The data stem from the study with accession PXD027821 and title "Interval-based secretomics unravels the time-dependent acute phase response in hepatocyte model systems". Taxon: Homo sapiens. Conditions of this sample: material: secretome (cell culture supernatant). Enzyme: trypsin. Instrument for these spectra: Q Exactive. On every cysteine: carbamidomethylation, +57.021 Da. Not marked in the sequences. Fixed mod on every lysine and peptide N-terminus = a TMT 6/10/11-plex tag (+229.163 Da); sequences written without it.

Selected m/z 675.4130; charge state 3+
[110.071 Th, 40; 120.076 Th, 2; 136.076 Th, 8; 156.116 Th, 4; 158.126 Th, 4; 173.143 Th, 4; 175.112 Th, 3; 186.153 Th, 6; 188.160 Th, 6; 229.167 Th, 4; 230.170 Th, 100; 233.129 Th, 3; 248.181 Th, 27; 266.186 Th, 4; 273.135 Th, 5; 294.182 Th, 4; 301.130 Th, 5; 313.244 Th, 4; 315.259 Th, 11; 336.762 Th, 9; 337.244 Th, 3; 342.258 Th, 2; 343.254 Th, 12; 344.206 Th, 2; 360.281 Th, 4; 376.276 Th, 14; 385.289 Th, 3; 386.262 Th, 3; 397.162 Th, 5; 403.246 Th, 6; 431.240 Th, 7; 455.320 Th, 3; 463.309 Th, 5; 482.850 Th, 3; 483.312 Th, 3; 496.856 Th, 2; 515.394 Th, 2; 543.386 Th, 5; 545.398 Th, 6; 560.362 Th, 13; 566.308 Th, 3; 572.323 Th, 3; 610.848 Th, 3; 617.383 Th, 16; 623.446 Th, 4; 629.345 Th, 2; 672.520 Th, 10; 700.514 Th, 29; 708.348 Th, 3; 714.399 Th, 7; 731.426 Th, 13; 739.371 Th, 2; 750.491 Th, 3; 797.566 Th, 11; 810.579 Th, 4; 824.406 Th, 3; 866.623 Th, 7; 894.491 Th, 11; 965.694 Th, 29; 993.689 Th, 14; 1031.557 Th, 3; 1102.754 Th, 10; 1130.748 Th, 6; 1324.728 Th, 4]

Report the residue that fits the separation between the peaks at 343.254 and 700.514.
The match is lysine (K) with a TMT 6/10/11-plex tag: gap 357.260, residue mass 357.258.

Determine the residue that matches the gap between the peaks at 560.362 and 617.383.
The interval measures 57.021 and matches glycine (G), residue mass 57.021.

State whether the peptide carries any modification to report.
No, nothing to report.

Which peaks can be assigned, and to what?
376.276 -> y1 +K, 463.309 -> y2 +S, 560.362 -> y3 +P, 617.383 -> y4 +G, 731.426 -> y5 +N, 894.491 -> y6 +Y, 1031.557 -> y7 +H, 1324.728 -> y10 +PPV, 343.254 -> b1 +L, 700.514 -> b2 +K, 797.566 -> b3 +P, 993.689 -> b5 +PV, 1130.748 -> b6 +H, 714.399 -> y5-NH3, 315.259 -> a1, 672.520 -> a2, 965.694 -> a5, 1102.754 -> a6, 273.135 -> internal-HY-CO, 294.182 -> internal-PPV, 301.130 -> internal-HY, 431.240 -> internal-PPVH, 455.320 -> internal-KP, 708.348 -> internal-PPVHYN, 110.071 -> immonium H, 136.076 -> immonium Y, 230.170 -> whole tag

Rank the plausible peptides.
#1 LKPPVHYNGPSK (confidence 99%)

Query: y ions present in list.
y1, y2, y3, y4, y5, y6, y7 and y10.

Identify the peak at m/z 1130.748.
For m/z 1130.748, the assignment is b6: the first 6 residues (LKPPVH), charge 1+.

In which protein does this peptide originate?
Double-stranded RNA-specific adenosine deaminase (ADAR, P55265), residues 432 to 443.